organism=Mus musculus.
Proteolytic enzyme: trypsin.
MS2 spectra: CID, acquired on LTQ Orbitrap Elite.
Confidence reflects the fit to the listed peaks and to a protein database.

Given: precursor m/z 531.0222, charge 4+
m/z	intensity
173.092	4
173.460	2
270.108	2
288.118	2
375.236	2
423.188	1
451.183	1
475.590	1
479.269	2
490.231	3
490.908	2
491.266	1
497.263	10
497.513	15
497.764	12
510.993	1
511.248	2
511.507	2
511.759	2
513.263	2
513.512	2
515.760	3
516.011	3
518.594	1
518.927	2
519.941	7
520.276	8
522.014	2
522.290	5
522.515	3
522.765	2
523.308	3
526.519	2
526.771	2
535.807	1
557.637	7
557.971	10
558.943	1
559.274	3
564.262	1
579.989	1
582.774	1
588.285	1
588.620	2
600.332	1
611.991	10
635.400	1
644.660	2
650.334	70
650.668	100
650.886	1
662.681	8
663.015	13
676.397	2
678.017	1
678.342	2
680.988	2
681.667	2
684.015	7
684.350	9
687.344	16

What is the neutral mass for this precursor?
From (m/z − 1.00728) × 4 we get 2120.060 Da.

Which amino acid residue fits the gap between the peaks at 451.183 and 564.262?
That is a gap of 113.079, so it matches leucine or isoleucine (L/I) (residue mass 113.084).

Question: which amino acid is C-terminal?
R = arginine.

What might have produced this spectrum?
ATDYLSDREIAHNLFVTR
Confidence: almost certain

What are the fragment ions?
m/z 173.092: b2
m/z 270.108: b3-H2O
m/z 288.118: b3
m/z 375.236: y3
m/z 423.188: a4
m/z 451.183: b4
m/z 479.269: y8++
m/z 513.263: y17++++
m/z 513.512: y17++++ M+1
m/z 519.941: y13+++
m/z 520.276: y13+++ M+1
m/z 526.519: precursor-H2O++++
m/z 526.771: precursor-NH3++++
m/z 535.807: y9++
m/z 557.637: y14+++
m/z 557.971: y14+++ M+1
m/z 564.262: b5
m/z 582.774: b10++
m/z 600.332: y10++
m/z 611.991: y15+++
m/z 650.334: y16+++
m/z 650.668: y16+++ M+1
m/z 684.015: y17+++
m/z 684.350: y17+++ M+1